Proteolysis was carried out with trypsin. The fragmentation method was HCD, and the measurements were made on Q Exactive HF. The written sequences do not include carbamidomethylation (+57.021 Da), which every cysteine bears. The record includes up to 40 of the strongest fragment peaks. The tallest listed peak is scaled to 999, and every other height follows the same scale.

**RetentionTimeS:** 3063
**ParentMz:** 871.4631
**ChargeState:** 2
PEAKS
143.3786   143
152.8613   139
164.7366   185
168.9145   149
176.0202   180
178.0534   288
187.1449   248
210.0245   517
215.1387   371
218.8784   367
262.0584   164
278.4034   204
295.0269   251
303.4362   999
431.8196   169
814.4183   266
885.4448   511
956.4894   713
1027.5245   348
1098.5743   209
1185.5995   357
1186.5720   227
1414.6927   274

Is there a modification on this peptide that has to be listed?
None.

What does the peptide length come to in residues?
The peptide has 17 residues.

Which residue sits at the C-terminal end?
Arginine, R.

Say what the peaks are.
{"y9": 956.4894, "y8": 885.4448, "b2": 215.1387, "y12": 1185.5995, "y10": 1027.5245, "y14": 1414.6927, "y7": 814.4183, "a2": 187.1449, "y11": 1098.5743}

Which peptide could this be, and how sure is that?
TIITQSAAAAASQQQPR, very strong, 99%

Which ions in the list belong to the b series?
b2.